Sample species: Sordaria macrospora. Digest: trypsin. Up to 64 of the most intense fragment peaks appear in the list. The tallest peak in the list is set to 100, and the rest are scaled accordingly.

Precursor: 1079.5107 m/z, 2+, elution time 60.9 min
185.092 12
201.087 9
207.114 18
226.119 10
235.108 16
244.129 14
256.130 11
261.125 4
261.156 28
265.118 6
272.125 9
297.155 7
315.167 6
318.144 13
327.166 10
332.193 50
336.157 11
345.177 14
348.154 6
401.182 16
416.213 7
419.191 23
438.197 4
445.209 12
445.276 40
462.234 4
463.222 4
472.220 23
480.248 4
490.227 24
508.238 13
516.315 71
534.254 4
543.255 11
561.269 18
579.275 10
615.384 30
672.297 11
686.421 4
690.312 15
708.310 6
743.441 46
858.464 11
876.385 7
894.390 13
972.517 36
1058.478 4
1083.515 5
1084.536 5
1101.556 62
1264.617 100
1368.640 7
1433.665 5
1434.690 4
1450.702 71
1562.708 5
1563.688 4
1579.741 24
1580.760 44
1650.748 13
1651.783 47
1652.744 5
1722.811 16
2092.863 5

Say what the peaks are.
[(261.156, "y2 +NK"), (332.193, "y3 +A"), (445.276, "y4 +L"), (516.315, "y5 +A"), (615.384, "y6 +V"), (686.421, "y7 +A"), (743.441, "y8 +G"), (858.464, "y9 +D"), (972.517, "y10 +N"), (1101.556, "y11 +E"), (1264.617, "y12 +Y"), (1450.702, "y13 +W"), (1579.741, "y14 +E"), (235.108, "b2 +AY"), (336.157, "b3 +T"), (508.238, "b5 +TA"), (579.275, "b6 +A"), (708.310, "b7 +E"), (894.390, "b8 +W"), (244.129, "y2-NH3"), (315.167, "y3-NH3"), (1084.536, "y11-NH3"), (1433.665, "y13-NH3"), (1562.708, "y14-NH3"), (318.144, "b3-H2O"), (419.191, "b4-H2O"), (490.227, "b5-H2O"), (561.269, "b6-H2O"), (690.312, "b7-H2O"), (876.385, "b8-H2O"), (207.114, "a2"), (480.248, "a5"), (201.087, "AE internal"), (265.118, "YT internal"), (272.125, "AAE internal"), (345.177, "TTAA internal")]

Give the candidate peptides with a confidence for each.
1) AYTTAAEWYENDGAVALANK (confident, 99%)

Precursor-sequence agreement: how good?
+2.5 ppm, based on a calculated m/z of 1079.5080.

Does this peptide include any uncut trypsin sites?
Zero missed sites.